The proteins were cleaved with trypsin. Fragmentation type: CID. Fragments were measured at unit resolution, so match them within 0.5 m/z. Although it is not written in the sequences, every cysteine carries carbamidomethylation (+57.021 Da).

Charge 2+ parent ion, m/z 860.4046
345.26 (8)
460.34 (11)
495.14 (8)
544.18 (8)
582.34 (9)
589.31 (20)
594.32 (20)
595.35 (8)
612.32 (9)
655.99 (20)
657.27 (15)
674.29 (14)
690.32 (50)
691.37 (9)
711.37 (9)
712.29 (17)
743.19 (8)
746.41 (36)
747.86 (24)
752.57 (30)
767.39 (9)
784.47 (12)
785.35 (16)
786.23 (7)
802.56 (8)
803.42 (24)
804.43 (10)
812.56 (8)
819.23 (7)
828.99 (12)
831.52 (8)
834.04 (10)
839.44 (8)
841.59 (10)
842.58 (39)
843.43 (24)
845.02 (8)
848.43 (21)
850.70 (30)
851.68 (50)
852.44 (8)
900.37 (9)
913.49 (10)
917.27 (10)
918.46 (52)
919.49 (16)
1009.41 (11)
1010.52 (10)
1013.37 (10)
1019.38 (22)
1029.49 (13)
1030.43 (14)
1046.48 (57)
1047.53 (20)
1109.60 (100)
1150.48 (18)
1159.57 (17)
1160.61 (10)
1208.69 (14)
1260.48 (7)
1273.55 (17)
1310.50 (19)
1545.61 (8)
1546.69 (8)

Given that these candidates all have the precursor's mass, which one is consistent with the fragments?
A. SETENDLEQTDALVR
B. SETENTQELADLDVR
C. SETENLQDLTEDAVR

SETENLQDLTEDAVR, option C. Number of matched b and y ions: 8 for A, 5 for B and 16 for C.

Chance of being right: 99%
Identified fragments:
y3 +AVR 345.26
y4 +D 460.34
y5 +E 589.31
y6 +T 690.32
y7 +L 803.42
y8 +D 918.46
y9 +Q 1046.48
y10 +L 1159.57
y11 +N 1273.55
y13²⁺ +TE 752.57
b6 674.29
b8 +QD 917.27
b9 +L 1030.43
b11 +TE 1260.48
b14 +DAV 1545.61
y9-NH3 1029.49
b5-NH3 544.18
b6-NH3 657.27
b7-NH3 785.35
b8-NH3 900.37
b9-NH3 1013.37
prec-H2O²⁺ 851.68
y6 M+1 691.37
b7-NH3 M+1 786.23
y7 M+1 804.43
y8 M+1 919.49
y9 M+1 1047.53
y10 M+1 1160.61
b14 M+1 1546.69